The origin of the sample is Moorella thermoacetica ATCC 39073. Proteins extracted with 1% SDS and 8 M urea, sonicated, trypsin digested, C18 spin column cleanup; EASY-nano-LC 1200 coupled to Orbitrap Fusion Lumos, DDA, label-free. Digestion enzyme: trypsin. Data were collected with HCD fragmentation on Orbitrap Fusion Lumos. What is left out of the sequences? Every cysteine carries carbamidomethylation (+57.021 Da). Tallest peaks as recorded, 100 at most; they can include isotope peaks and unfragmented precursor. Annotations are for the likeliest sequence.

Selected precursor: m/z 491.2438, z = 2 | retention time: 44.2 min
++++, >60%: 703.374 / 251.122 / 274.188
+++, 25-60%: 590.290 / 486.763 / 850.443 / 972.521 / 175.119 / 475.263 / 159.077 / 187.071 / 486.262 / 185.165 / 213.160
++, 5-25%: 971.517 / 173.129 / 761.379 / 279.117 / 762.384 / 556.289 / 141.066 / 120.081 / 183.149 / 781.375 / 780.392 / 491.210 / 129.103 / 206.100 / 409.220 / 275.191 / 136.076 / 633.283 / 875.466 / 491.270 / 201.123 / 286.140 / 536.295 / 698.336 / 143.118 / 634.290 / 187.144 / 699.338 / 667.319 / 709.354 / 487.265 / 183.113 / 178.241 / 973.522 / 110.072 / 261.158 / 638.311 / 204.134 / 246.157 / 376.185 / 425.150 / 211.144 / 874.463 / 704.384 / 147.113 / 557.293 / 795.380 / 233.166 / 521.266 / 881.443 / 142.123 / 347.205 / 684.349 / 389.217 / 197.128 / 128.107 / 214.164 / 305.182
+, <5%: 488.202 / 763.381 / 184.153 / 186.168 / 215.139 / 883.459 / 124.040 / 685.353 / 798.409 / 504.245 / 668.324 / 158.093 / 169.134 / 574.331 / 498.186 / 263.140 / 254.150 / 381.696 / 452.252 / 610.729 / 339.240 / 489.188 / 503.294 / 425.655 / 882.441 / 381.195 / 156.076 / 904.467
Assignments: 175.119 y1; 347.205 y3; 475.263 y4; 590.290 y5; 703.374 y6; 850.443 y7; 279.117 b2; 158.093 y1-17; 251.122 a2; 376.185 int(FLD); 120.081 immonium F; 704.384 y6 isotope
Matches:
1. MFLDQATR, almost certain
Elemental formula: C42H68N12O13S
Error: -1.9 ppm
Share of listed intensity explained: 29%
Cleavages seen: 6 of 7
Observed mass: 980.473 Da
Stretches of unproven order: A6-T7
Likely interfering peptide: GEVLVPLKEDDVR, 3+, precursor 490.27. Ions: 187.071 b2; 274.188 y2; 286.140 b3; 389.217 y3; 504.245 y4; 633.283 y5; 761.379 y6; 874.463 y7; 971.517 y8